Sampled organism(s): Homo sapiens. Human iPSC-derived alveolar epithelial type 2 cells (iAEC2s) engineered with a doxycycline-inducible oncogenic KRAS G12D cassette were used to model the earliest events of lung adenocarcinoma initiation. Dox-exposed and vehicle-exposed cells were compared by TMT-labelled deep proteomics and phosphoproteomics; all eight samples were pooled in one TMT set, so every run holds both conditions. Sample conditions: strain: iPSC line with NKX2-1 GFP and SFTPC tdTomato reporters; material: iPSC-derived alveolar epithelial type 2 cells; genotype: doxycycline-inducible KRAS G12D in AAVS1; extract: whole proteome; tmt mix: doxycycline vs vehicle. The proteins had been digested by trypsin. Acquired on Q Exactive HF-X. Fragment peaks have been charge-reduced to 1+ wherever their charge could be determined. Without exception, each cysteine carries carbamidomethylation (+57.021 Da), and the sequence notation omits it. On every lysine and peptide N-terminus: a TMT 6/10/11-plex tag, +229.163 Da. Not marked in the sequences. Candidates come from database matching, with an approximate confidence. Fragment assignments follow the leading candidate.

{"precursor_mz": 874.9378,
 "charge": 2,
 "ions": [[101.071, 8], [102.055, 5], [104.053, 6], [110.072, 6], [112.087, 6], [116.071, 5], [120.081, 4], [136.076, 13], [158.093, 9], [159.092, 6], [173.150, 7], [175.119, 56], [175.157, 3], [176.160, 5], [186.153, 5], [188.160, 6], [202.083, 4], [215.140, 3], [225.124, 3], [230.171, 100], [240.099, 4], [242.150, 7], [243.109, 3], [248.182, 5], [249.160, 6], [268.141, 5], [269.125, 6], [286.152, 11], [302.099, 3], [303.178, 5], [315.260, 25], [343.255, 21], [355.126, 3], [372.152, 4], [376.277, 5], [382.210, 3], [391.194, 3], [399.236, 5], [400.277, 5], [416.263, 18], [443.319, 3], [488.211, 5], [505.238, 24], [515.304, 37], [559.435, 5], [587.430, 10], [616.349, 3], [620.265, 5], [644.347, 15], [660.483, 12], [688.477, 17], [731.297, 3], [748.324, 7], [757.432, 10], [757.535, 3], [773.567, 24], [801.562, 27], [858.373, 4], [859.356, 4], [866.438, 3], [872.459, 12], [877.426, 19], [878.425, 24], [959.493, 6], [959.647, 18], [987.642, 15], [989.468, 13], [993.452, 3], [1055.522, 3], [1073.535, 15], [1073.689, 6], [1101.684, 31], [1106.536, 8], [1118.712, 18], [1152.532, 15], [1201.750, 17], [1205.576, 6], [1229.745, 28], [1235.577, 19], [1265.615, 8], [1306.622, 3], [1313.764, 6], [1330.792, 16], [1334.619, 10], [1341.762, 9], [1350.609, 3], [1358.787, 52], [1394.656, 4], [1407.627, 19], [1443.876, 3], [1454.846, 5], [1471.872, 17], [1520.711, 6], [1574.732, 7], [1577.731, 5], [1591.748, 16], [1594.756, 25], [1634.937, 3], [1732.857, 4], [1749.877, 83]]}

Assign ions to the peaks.
175.119 -> y1, 303.178 -> y2, 416.263 -> y3, 877.426 -> y7, 343.255 -> b1, 400.277 -> b2, 515.304 -> b3, 644.347 -> b4, 757.432 -> b5, 872.459 -> b6, 959.493 -> b7, 1073.535 -> b8, 158.093 -> y1-NH3, 286.152 -> y2-NH3, 399.236 -> y3-NH3, 488.211 -> y8-NH3 2+, 1055.522 -> b8-H2O, 315.260 -> a1, 616.349 -> a4, 302.099 -> internal GDE, 101.071 -> imm Q, 102.055 -> imm E, 104.053 -> imm M, 112.087 -> imm R-NH3, 230.171 -> tag ion

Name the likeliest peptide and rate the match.
- IGDELDSNMELQR (prob. 99%)

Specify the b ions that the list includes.
b1, b2, b3, b4, b5, b6, b7 and b8.

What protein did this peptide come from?
Apoptosis regulator BAX (BAX, Q07812), residues 66 to 78.

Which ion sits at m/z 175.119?
At m/z 175.119: y1, corresponding to the last residue (R), charge 1+.